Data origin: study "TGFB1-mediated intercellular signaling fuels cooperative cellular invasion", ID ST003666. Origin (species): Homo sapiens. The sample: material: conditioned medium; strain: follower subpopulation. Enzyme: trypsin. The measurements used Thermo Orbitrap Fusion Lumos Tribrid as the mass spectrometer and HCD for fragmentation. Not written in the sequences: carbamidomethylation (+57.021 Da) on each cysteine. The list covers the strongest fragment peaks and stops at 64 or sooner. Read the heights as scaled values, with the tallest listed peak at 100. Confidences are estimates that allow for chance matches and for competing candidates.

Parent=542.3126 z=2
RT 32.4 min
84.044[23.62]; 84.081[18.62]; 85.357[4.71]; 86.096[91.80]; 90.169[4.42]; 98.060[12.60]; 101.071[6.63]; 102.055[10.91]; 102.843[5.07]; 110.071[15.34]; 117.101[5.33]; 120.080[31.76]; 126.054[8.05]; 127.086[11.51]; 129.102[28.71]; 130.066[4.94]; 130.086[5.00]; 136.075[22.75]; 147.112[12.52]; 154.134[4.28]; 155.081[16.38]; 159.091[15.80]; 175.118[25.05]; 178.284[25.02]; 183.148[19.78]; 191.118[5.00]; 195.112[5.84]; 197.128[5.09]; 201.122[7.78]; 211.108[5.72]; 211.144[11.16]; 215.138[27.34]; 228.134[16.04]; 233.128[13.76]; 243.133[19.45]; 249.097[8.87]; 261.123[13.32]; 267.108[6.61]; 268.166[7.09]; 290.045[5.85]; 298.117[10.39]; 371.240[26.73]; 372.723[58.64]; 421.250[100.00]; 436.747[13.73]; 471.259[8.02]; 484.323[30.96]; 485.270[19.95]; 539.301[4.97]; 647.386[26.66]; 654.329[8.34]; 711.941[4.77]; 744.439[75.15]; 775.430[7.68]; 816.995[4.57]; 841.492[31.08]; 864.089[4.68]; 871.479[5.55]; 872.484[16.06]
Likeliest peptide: LEPPYLPVR (99%)
Mods: none | Chemical formula: C52H82N12O13 | Calculated monoisotopic mass: 1082.6124 Da | Cleavages seen: 6 of 8
Ions assigned: Imm-E-H2O = 84.044, Imm-L/I = 86.096, Imm-E = 102.055, Imm-Y = 136.075, y1+ = 175.118, internal LP-CO = 183.148, internal PP = 195.112, internal PV = 197.128, internal LP = 211.144, a2+ = 215.138, internal PY-CO = 233.128, b2+ = 243.133, internal PY = 261.123, y3+ = 371.240, y6++ = 372.723, y7++ = 421.250, internal PPYL = 471.259, y4+ = 484.323, y5+ = 647.386, y6+ = 744.439, y7+ = 841.492